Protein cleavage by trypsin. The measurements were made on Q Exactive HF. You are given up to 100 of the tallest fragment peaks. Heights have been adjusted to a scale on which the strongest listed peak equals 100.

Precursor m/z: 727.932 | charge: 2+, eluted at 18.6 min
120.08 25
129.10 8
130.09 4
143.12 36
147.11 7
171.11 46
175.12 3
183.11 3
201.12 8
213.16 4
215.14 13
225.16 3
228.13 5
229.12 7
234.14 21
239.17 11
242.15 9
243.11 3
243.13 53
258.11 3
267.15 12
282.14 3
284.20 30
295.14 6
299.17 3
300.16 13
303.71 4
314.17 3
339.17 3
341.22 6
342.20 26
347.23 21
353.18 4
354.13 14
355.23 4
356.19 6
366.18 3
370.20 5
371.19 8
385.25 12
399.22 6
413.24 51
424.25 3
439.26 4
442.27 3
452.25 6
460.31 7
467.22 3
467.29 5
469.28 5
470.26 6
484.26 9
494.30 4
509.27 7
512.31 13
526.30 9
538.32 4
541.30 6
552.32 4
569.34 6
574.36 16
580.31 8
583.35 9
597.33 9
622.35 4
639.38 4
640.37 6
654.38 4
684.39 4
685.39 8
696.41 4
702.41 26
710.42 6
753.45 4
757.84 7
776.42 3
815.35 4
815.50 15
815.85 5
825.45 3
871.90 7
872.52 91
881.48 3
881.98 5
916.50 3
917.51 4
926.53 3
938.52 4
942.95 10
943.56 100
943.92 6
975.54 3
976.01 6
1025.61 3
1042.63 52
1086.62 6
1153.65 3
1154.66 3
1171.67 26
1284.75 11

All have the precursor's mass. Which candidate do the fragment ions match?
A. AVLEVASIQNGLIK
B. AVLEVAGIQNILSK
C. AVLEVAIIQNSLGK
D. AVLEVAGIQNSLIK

B, sequence AVLEVAGIQNILSK. How many b and y ions match? 11 for A, 19 for B, 11 for C and 17 for D.

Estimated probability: 0.99
Ions assigned: 129.10 [y1-H2O], 130.09 [y1-NH3], 143.12 [a2], 147.11 [y1], 171.11 [b2], 183.11 [internal-LS-H2O], 201.12 [internal-LS], 213.16 [internal-VL], 215.14 [internal-LE-CO], 228.13 [internal-NI], 229.12 [internal-EV], 234.14 [y2], 242.15 [internal-IQ], 243.11 [internal-QN], 243.13 [internal-LE], 282.14 [internal-EVA-H2O], 284.20 [b3], 299.17 [internal-GIQ], 300.16 [internal-EVA], 341.22 [internal-NIL], 342.20 [internal-VLE], 347.23 [y3], 356.19 [internal-IQN], 413.24 [b4], 460.31 [y4], 469.28 [internal-IQNI], 494.30 [b5-H2O], 512.31 [b5], 574.36 [y5], 583.35 [b6], 622.35 [b7-H2O], 640.37 [b7], 685.39 [y6-NH3], 702.41 [y6], 753.45 [b8], 815.50 [y7], 872.52 [y8], 926.53 [y9-NH3], 943.56 [y9], 1042.63 [y10], 1153.65 [y11-H2O], 1171.67 [y11], 1284.75 [y12]
Probably co-isolated: AADLGLEVTLVEAR (2+), giving 175.12 [y1], 258.11 [b3], 371.19 [b4], 541.30 [b6], 916.50 [y8], 1086.62 [y10]